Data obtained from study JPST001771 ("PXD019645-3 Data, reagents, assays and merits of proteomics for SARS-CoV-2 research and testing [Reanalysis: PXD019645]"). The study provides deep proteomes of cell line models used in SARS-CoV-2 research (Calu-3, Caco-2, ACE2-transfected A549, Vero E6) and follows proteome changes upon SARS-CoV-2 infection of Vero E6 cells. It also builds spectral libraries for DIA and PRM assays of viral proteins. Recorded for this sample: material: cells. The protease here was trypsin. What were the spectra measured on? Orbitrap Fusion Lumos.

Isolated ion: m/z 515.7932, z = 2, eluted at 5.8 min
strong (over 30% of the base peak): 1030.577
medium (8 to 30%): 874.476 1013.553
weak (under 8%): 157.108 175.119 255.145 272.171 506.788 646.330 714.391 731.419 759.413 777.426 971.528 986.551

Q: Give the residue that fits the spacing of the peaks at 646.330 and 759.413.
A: Here the gap is 113.083, a match for leucine or isoleucine (L/I) with its residue mass of 113.084.

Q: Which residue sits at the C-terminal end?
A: Arginine, R.

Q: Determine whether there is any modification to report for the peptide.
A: No.

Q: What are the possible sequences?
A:
  RPSTFGIPR | 99%

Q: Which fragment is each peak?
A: 175.119: y1; 272.171: y2; 777.426: y7; 874.476: y8; 646.330: b6; 759.413: b7; 157.108: y1-H2O; 255.145: y2-NH3; 731.419: a7; 506.788: precursor-H2O++; 1030.577: precursor

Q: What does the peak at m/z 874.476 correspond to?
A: Ion: y8. m/z: 874.476. Corresponds to the last 8 residues (PSTFGIPR), charge 1+.

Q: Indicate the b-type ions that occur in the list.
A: b6 and b7.